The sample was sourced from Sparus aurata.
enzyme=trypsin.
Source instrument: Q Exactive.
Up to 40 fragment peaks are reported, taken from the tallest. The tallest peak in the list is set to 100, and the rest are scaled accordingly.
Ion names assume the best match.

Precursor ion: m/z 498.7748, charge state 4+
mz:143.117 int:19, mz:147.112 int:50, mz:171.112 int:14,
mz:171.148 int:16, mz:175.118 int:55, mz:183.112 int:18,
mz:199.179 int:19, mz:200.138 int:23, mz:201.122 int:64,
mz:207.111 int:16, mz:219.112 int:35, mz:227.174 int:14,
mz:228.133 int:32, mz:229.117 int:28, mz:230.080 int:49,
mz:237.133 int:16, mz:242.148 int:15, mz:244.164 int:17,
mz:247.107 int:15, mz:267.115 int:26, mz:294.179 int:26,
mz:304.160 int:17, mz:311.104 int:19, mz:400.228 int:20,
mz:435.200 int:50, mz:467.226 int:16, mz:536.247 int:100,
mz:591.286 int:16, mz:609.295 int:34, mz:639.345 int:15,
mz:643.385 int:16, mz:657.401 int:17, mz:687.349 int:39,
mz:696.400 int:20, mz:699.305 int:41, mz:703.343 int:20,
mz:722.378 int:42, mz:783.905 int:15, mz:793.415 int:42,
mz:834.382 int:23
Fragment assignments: y1 +K = 147.112; y6 = 696.400; y14^2+ = 783.905; b2 +VQ = 228.133; a2 = 200.138
Top candidate: VQVVEVDKDGNIDLAHLK (prob. 0.60)
Apparently also in the isolation window: DIVHSGLAYTMER (3+, m/z 497.91): y1 = 175.118; b2 = 229.117; y2 = 304.160; y3 = 435.200; y4 = 536.247; b6 = 609.295; b7 = 722.378; b8 = 793.415